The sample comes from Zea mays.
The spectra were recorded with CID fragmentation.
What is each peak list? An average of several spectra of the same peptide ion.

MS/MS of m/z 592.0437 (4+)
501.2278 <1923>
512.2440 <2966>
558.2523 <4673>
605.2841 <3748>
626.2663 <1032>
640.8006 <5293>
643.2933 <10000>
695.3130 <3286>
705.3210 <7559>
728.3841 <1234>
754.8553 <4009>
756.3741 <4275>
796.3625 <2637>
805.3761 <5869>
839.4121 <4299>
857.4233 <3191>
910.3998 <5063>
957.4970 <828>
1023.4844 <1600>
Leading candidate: DKLGNDITVEAWLNTHGPNDR
Reliability: 99%
Other possibilities: nothing close
Mods: none | Molecular formula: C101H157N31O35 | Backbone bonds with an ion: 12 of 20 | Residues whose order the peaks leave open: D1-D6, P18-R21
Peak identities: {"b6+": 643.2933, "y12++": 705.3210, "y14++": 805.3761, "y11++": 640.8006, "y8+": 910.3998, "y5+": 558.2523, "b8-H2O+": 839.4121, "b7+": 756.3741, "y13++": 754.8553, "y10++": 605.2841, "y6+": 695.3130, "b8+": 857.4233, "y9++": 512.2440, "y7+": 796.3625, "y4+": 501.2278, "y9+": 1023.4844, "a7+": 728.3841, "b6-NH3+": 626.2663}